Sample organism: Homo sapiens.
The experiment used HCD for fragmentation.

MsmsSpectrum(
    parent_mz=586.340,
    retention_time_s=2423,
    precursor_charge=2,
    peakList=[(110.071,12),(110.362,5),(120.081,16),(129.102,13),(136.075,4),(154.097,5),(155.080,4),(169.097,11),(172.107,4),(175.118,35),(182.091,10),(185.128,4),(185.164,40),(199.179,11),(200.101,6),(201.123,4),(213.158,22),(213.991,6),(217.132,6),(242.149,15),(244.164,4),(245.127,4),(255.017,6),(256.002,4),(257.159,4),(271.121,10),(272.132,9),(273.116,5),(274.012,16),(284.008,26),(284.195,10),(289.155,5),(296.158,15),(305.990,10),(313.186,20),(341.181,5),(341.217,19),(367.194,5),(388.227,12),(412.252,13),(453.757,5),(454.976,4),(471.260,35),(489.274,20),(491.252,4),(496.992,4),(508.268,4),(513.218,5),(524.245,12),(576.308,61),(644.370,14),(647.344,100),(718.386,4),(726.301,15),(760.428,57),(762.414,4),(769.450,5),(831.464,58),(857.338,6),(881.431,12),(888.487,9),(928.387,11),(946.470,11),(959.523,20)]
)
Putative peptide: VLQALASTVNR
Estimated probability: 99%
Mods: none
Molecular formula: C50H90N16O16
Explained intensity: 61%
Bond coverage: 8 of 10
Source protein: Small ribosomal subunit protein mS39 (PTCD3, Q96EY7)
Position in protein: 70-80
Organism: Homo sapiens
Fragment matches:
175.118: y1 +R
388.227: y3 +VN
489.274: y4 +T
576.308: y5 +S
647.344: y6 +A
760.428: y7 +L
831.464: y8 +A
959.523: y9 +Q
213.158: b2 +VL
341.217: b3 +Q
412.252: b4 +A
272.132: y2-NH3
471.260: y4-H2O
185.164: a2
172.107: internal-QA-CO
185.128: internal-AL
200.101: internal-QA
201.123: internal-TV
242.149: internal-LQ
313.186: internal-LQA